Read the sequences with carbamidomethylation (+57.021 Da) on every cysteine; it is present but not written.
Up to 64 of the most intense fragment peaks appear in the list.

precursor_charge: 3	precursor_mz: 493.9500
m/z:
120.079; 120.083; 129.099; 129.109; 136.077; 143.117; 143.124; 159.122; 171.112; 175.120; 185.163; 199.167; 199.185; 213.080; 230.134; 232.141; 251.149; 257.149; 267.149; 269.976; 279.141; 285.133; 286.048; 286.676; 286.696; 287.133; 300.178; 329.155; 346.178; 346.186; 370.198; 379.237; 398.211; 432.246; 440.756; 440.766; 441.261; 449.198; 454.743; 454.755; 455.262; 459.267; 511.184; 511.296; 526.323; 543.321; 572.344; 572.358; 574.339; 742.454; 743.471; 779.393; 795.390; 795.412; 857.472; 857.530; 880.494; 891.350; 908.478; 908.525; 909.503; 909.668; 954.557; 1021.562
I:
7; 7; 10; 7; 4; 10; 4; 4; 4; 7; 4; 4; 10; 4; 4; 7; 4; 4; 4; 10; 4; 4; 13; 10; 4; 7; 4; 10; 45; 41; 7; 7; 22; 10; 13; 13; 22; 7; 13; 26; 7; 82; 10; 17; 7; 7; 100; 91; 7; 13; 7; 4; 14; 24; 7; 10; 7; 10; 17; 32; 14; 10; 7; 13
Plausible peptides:
- KLHFPDGILINGR: fairly high, 90%
PTMs: none | Molecular formula: C68H110N20O17 | Theoretical neutral mass: 1478.8358 Da | Precursor mass error: -5.1 ppm | Share of listed intensity explained: 52% | Bonds covered: 10 of 12 | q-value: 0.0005 | Neutral mass: 1478.828 Da
Peak labels:
* 120.083 = imm(F)
* 143.117 = internal GI-CO
* 171.112 = internal GI
* 175.120 = y1
* 230.134 = y4++
* 232.141 = y2
* 251.149 = internal LH
* 285.133 = internal HF
* 286.676 = y5++
* 329.155 = y3-NH3
* 346.186 = y3
* 379.237 = b3
* 398.211 = b7++
* 441.261 = y4-H2O
* 454.755 = b8++
* 455.262 = b8++ isotope
* 459.267 = y4
* 511.296 = b9++
* 526.323 = b4
* 572.358 = y5
* 742.454 = y7
* 795.412 = b7
* 857.472 = y8
* 880.494 = a8
* 908.478 = b8
* 954.557 = y9
* 1021.562 = b9

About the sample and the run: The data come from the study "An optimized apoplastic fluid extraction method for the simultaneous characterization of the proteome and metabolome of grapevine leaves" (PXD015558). The origin of the sample is Vitis vinifera. Sample details: material: leaf apoplastic fluid; extract: apoplastic proteins, methanol/ammonium acetate precipitated, in-gel trypsin digest. Proteins were proteolysed with trypsin. The mass spectrometer was TripleTOF 6600.